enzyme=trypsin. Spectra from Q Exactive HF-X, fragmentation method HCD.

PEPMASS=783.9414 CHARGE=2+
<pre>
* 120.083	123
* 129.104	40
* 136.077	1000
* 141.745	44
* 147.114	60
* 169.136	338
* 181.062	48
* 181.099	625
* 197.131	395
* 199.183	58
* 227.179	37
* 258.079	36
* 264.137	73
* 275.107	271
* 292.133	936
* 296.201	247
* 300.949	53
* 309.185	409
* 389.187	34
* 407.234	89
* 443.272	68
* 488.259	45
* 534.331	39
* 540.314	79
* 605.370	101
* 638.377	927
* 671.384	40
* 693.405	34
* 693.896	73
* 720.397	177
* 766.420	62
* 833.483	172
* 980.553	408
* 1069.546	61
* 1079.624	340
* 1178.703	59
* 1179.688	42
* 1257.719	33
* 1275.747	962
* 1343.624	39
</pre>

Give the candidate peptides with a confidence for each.
1. YQPVVFLDATTGKK: 99%

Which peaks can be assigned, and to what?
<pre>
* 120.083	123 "immonium F"
* 129.104	40 "y1-H2O"
* 136.077	1000 "immonium Y"
* 141.745	44 "n/a"
* 147.114	60 "y1"
* 169.136	338 "PV-CO internal"
* 181.062	48 "n/a"
* 181.099	625 "n/a"
* 197.131	395 "PV internal"
* 199.183	58 "n/a"
* 227.179	37 "n/a"
* 258.079	36 "n/a"
* 264.137	73 "a2"
* 275.107	271 "b2-NH3"
* 292.133	936 "b2"
* 296.201	247 "PVV internal"
* 300.949	53 "n/a"
* 309.185	409 "n/a"
* 389.187	34 "b3"
* 407.234	89 "n/a"
* 443.272	68 "PVVF internal"
* 488.259	45 "b4"
* 534.331	39 "y5"
* 540.314	79 "y10^2+"
* 605.370	101 "y6"
* 638.377	927 "y12^2+"
* 671.384	40 "PVVFLD internal"
* 693.405	34 "y13-H2O^2+"
* 693.896	73 "y13-NH3^2+"
* 720.397	177 "y7"
* 766.420	62 "n/a"
* 833.483	172 "y8"
* 980.553	408 "y9"
* 1069.546	61 "n/a"
* 1079.624	340 "y10"
* 1178.703	59 "y11"
* 1179.688	42 "n/a"
* 1257.719	33 "n/a"
* 1275.747	962 "y12"
* 1343.624	39 "n/a"
</pre>

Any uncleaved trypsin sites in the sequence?
The enzyme failed to cut after K13, giving a count of 1.

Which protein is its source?
Large ribosomal subunit protein bL31B (rpmE2, A0AB35FXY5, Leuconostoc gelidum), residues 9 to 22 (shared; other genes: 1).

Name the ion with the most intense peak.
You are looking at immonium Y at m/z 136.077, which corresponds to the immonium ion of tyrosine.